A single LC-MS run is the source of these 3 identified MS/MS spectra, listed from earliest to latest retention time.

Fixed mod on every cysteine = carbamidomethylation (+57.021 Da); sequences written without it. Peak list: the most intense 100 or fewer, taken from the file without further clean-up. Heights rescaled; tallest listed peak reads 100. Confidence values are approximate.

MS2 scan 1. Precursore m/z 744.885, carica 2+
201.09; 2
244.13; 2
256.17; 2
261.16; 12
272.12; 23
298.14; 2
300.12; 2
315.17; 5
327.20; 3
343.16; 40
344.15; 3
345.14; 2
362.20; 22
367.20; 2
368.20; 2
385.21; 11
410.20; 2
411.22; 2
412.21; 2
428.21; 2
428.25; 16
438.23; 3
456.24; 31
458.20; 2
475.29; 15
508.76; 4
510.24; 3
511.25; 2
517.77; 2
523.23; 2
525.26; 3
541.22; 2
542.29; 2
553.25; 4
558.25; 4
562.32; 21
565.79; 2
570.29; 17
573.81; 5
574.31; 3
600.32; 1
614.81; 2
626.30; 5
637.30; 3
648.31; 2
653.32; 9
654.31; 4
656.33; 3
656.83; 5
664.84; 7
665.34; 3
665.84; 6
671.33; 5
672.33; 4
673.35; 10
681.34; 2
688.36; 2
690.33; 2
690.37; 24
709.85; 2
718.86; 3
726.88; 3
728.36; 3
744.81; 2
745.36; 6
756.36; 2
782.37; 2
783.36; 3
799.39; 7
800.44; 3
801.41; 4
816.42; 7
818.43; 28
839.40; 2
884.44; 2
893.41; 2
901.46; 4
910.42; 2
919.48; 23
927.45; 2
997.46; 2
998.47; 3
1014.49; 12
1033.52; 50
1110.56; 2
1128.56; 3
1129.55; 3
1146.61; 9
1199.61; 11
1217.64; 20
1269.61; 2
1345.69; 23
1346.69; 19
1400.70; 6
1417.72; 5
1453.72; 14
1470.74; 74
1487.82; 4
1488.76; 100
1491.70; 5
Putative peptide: AAEALNTQQSLTNK
Match probability: 99%
Explained intensity: 67%
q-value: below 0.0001
Precursor neutral mass: 1487.755 Da
Ion assignments: {"261.16": "y(2)", "362.20": "y(3)", "475.29": "y(4)", "562.32": "y(5)", "690.37": "y(6)", "818.43": "y(7)", "919.48": "y(8)", "1033.52": "y(9)", "1146.61": "y(10)", "573.81": "y(10)^2+", "1217.64": "y(11)", "1417.72": "y(13)", "272.12": "b(3)", "343.16": "b(4)", "456.24": "b(5)", "570.29": "b(6)", "671.33": "b(7)", "799.39": "b(8)", "927.45": "b(9)", "1014.49": "b(10)", "673.35": "y(6)-NH3", "801.41": "y(7)-NH3", "901.46": "y(8)-H2O", "600.32": "y(11)-H2O^2+", "664.84": "y(12)-H2O^2+", "1400.70": "y(13)-NH3", "438.23": "b(5)-H2O", "553.25": "b(6)-NH3", "653.32": "b(7)-H2O", "654.31": "b(7)-NH3", "910.42": "b(9)-NH3", "997.46": "b(10)-NH3", "315.17": "a(4)", "428.25": "a(5)", "542.29": "a(6)", "1488.76": "p", "344.15": "int NTQ", "385.21": "int AEAL", "428.21": "int EALN", "574.31": "y(10)^2+ isotope", "665.34": "y(12)-H2O^2+ isotope", "672.33": "b(7) isotope"}

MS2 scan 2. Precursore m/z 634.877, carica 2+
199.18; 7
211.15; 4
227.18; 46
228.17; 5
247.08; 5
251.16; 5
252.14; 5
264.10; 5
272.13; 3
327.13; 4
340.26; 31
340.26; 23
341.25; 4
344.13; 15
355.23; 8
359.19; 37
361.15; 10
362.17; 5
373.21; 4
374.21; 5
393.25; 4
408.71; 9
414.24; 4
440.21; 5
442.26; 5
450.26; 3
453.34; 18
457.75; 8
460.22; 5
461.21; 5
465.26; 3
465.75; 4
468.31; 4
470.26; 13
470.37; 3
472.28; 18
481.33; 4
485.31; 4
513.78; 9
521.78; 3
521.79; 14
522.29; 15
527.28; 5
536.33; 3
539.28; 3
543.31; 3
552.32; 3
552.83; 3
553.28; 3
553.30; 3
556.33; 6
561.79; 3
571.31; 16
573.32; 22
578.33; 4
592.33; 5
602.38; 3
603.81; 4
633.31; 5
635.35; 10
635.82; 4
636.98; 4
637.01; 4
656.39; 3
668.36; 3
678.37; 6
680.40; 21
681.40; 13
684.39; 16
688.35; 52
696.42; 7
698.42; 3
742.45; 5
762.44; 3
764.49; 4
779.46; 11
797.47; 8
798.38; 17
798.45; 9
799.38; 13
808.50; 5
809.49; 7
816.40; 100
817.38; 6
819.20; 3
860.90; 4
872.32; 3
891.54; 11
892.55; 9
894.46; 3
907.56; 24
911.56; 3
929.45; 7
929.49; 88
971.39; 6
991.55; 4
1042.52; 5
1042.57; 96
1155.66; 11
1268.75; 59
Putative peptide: ILLLQDTLPDK
Match probability: 99%
Explained intensity: 58%
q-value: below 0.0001
Precursor neutral mass: 1267.739 Da
Ion assignments: {"359.19": "y(3)", "472.28": "y(4)", "573.32": "y(5)", "688.35": "y(6)", "816.40": "y(7)", "408.71": "y(7)^2+", "929.49": "y(8)", "465.26": "y(8)^2+", "1042.57": "y(9)", "521.79": "y(9)^2+", "1155.66": "y(10)", "578.33": "y(10)^2+", "227.18": "b(2)", "340.26": "b(3)", "453.34": "b(4)", "696.42": "b(6)", "797.47": "b(7)", "779.46": "b(7)-H2O", "199.18": "a(2)", "1268.75": "p", "470.26": "int LLQD", "522.29": "y(9)^2+ isotope"}

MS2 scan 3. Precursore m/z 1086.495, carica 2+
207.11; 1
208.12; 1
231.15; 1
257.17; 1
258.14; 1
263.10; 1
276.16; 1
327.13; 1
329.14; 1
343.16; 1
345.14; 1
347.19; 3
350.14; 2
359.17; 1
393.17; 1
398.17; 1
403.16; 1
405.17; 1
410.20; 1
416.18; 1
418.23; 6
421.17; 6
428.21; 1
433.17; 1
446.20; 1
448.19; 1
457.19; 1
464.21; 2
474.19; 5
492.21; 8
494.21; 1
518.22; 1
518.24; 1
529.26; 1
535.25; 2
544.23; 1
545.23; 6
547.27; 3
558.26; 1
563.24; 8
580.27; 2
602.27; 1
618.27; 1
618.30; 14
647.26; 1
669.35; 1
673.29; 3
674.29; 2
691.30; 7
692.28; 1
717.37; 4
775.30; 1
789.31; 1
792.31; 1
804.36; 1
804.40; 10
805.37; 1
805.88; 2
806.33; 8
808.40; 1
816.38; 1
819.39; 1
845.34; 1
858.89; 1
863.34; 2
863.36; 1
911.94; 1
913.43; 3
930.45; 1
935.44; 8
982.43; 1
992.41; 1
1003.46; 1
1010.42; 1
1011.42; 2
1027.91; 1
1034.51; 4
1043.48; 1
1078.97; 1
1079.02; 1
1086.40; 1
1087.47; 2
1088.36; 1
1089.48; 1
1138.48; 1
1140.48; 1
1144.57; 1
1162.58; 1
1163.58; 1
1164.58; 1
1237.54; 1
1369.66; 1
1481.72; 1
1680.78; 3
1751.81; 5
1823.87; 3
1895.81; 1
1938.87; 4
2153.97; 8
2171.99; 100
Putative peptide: SFDAAAQDGFQVMSVAEAAEK
Match probability: 99%
Explained intensity: 81%
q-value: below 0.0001
Precursor neutral mass: 2170.975 Da
Ion assignments: {"276.16": "y(2)", "347.19": "y(3)", "418.23": "y(4)", "547.27": "y(5)", "618.30": "y(6)", "717.37": "y(7)", "804.40": "y(8)", "935.44": "y(9)", "1034.51": "y(10)", "1162.58": "y(11)", "805.37": "y(15)^2+", "1680.78": "y(16)", "1751.81": "y(17)", "911.94": "y(18)^2+", "350.14": "b(3)", "421.17": "b(4)", "492.21": "b(5)", "563.24": "b(6)", "691.30": "b(7)", "806.33": "b(8)", "863.36": "b(9)", "1010.42": "b(10)", "1138.48": "b(11)", "1237.54": "b(12)", "258.14": "y(2)-H2O", "529.26": "y(5)-H2O", "1144.57": "y(11)-H2O", "403.16": "b(4)-H2O", "474.19": "b(5)-H2O", "545.23": "b(6)-H2O", "673.29": "b(7)-H2O", "789.31": "b(8)-NH3", "845.34": "b(9)-H2O", "992.41": "b(10)-H2O", "207.11": "a(2)", "393.17": "a(4)", "464.21": "a(5)", "535.25": "a(6)", "2171.99": "p", "329.14": "int DAAA", "405.17": "int FDAA", "446.20": "int QVMS", "674.29": "b(7)-H2O isotope"}

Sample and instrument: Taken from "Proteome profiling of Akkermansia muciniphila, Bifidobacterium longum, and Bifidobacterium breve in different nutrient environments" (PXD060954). The sample under study is from Akkermansia muciniphila ATCC BAA-835. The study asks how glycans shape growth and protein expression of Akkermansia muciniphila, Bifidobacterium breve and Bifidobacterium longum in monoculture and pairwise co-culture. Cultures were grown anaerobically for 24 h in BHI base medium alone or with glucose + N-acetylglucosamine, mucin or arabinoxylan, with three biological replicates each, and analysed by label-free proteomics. Cell pellets lysed in 8 M urea, reduced, FASP alkylation and trypsin digestion, C18 ZipTip desalting; nanoElute C18 (25 cm Aurora) separation on a timsTOF Pro in positive DDA-PASEF mode; spectral counting (NSAF) quantification. The protease here was trypsin. The mass spectrometer used for acquisition was timsTOF Pro.